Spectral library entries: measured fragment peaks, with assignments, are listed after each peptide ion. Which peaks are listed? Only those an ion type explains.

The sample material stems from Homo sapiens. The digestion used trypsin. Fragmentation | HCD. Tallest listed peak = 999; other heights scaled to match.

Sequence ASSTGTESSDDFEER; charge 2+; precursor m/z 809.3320
102.056	146	Imm-E
120.081	101	Imm-F
131.082	118	a2
159.077	323	b2
161.092	75	internal-ST-CO
171.076	186	internal-ST-H2O
175.119	225	y1
189.087	79	internal-ST
213.088	70	internal-TE-H2O
217.082	71	internal-ES
228.098	306	b3-H2O
231.097	145	internal-TE
241.082	73	internal-EE-H2O
259.093	73	internal-EE
304.162	266	y2
329.146	240	b4-H2O
347.157	71	b4
386.167	67	b5-H2O
433.206	141	y3
440.179	82	y7-H2O++
487.213	77	b6-H2O
580.274	316	y4
598.737	88	y10-H2O++
616.252	79	b7-H2O
627.250	164	y11-H2O++
677.776	164	y12-H2O++
695.301	282	y5
897.362	457	y7
984.392	999	y8
1113.437	365	y9
1214.482	237	y10
1271.507	418	y11
Probability: 99%